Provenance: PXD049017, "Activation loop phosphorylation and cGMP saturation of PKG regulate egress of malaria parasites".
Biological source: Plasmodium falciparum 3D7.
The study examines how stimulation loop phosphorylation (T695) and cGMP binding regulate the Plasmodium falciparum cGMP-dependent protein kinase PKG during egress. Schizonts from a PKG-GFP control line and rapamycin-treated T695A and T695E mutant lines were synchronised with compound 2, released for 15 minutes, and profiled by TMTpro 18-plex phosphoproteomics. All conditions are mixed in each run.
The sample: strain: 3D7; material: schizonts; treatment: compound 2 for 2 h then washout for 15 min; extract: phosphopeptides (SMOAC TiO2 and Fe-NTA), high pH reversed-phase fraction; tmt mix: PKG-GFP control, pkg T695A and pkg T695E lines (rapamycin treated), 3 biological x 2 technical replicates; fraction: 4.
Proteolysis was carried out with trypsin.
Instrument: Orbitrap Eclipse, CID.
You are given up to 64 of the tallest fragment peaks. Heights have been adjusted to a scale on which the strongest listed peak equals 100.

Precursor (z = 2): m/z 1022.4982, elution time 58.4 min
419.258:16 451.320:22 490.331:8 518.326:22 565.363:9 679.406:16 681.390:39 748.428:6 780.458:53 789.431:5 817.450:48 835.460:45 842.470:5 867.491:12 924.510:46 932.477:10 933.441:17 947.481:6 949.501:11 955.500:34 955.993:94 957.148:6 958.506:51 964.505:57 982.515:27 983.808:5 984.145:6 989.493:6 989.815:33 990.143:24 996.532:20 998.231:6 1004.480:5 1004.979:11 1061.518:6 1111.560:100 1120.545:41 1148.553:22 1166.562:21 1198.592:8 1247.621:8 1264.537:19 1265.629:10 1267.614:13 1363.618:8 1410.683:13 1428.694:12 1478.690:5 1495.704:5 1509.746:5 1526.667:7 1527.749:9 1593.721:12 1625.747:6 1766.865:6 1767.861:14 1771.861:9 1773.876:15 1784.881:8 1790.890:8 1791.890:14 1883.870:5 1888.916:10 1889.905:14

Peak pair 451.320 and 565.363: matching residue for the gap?
It works out to 114.043, which fits asparagine (N) (residue mass 114.043).

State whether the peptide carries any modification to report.
Modified: yes (a TMTpro tag on the N-terminus, phosphorylation on S9 and a TMTpro tag on K12).

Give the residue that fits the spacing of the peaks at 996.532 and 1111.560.
The peaks are 115.028 apart, matching aspartate (D) with residue mass 115.027.

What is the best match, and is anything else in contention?
[+304.2071]-NVYVSEDSS[+79.9663]NNK[+304.2071] - 99%

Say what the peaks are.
{"451.32": "y1", "565.36": "y2", "679.41": "y3", "933.44": "y5", "1264.54": "y8", "1363.62": "y9", "1526.67": "y10", "1625.75": "y11", "419.26": "b1", "518.33": "b2", "681.39": "b3", "780.46": "b4", "867.49": "b5", "996.53": "b6", "1111.56": "b7", "1198.59": "b8", "748.43": "y4-H3PO4", "835.46": "y5-H3PO4", "1166.56": "y8-H3PO4", "1265.63": "y9-H3PO4", "1428.69": "y10-H3PO4", "1527.75": "y11-H3PO4", "1267.61": "b9-H3PO4", "1495.70": "b11-H3PO4", "490.33": "a2"}

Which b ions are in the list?
b1, b2, b3, b4, b5, b6, b7 and b8.